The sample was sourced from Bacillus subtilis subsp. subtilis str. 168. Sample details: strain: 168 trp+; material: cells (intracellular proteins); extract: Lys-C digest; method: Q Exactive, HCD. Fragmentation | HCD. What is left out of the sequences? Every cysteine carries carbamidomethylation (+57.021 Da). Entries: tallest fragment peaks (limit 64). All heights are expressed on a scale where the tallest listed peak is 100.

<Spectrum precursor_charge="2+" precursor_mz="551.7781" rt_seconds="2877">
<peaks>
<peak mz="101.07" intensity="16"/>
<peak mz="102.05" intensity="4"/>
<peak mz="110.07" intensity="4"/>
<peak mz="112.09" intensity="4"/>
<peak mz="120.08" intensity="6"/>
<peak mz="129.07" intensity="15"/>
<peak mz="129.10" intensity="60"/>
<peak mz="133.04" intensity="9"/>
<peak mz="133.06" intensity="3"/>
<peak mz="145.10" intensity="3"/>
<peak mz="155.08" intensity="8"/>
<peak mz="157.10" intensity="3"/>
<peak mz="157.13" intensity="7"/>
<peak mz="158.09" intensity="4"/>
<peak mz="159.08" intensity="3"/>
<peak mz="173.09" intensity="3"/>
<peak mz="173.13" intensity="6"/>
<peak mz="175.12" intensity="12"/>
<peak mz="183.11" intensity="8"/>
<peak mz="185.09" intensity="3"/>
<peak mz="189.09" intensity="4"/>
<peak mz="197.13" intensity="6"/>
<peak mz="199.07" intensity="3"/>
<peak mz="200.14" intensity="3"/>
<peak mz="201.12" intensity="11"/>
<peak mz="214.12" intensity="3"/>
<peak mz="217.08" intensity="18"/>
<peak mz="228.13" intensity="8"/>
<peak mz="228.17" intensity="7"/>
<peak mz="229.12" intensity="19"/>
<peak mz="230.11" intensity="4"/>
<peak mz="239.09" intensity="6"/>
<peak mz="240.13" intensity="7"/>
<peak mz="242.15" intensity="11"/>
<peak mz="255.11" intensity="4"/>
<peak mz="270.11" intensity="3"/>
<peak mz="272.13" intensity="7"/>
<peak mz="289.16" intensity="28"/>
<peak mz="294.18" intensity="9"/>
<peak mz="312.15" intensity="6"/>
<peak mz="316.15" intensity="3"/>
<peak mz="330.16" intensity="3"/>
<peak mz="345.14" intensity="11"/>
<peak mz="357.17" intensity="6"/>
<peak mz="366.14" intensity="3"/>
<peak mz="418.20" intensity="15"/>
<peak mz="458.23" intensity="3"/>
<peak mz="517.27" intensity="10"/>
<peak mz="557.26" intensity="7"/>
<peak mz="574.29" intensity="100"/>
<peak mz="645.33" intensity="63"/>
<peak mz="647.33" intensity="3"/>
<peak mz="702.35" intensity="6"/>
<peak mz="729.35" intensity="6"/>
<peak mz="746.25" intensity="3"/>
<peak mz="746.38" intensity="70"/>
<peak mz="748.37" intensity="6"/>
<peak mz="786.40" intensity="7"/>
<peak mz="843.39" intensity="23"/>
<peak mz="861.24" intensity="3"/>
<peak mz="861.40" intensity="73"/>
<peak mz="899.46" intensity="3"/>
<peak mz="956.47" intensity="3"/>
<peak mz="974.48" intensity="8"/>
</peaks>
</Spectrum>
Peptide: GALDTAGVENR
How sure: very strong, 99%
Alternative assignments: n/a
Formula: C44H75N15O18
Precursor mass error: +0.2 ppm
Bond coverage: 9 of 10
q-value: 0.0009
Source protein: Small ribosomal subunit protein uS12 (rpsL, P21472)
Position in protein: 113-123
Organism: Bacillus subtilis
Order taken from the database: G1-A2
Fragment assignments:
101.07 → a2
102.05 → Imm-E
112.09 → Imm-R-17
129.07 → b2
129.10 → int GV-28
145.10 → int TA-28
155.08 → int TA-18
157.10 → int GV
158.09 → y1-17
173.09 → int TA
175.12 → y1
189.09 → int DT-28
199.07 → int DT-18
201.12 → int LD-28
217.08 → int DT
228.13 → int AGV
229.12 → int LD
230.11 → int TAG
242.15 → b3
272.13 → y2-17
289.16 → y2
312.15 → int LDT-18
330.16 → int LDT
345.14 → int DTAG
357.17 → b4
418.20 → y3
458.23 → b5
517.27 → y4
557.26 → y5-17
574.29 → y5
645.33 → y6
729.35 → y7-17
746.38 → y7
843.39 → y8-18
861.40 → y8
956.47 → y9-18
974.48 → y9